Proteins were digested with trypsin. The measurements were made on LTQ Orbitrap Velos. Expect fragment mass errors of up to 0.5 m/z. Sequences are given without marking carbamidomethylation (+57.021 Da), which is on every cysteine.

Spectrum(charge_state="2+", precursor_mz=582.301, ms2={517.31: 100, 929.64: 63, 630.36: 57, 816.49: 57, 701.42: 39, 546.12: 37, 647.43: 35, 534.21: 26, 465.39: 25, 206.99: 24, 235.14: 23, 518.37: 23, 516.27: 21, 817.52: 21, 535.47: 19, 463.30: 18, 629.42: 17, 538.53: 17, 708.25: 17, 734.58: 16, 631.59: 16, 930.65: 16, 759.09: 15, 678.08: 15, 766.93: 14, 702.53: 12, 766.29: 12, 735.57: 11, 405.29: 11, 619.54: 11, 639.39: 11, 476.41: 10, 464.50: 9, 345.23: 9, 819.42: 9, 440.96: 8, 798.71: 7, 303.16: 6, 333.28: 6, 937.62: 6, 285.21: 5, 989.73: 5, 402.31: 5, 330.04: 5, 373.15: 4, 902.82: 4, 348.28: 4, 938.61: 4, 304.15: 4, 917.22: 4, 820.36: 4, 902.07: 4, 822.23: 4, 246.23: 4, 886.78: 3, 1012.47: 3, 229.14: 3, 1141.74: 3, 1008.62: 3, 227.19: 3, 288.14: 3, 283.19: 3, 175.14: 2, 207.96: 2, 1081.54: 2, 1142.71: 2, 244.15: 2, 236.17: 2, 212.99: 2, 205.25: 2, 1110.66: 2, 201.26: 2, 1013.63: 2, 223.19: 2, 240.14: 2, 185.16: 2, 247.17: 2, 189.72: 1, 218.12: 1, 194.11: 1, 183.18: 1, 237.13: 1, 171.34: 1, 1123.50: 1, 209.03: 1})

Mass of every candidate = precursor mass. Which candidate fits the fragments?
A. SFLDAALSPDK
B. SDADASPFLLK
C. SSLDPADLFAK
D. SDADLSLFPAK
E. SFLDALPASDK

Best fit: E

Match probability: 0.99
Fragment ions: 235.14 (b2+), 348.28 (b3+), 402.31 (y4-H2O+), 463.30 (b4+), 465.39 (y9++), 516.27 (b5-H2O+), 517.31 (y5+), 518.37 (y5+ isotope), 534.21 (b5+), 629.42 (b6-H2O+), 630.36 (y6+), 647.43 (b6+), 701.42 (y7+), 702.53 (y7+ isotope), 816.49 (y8+), 817.52 (y8+ isotope), 929.64 (y9+), 930.65 (y9+ isotope)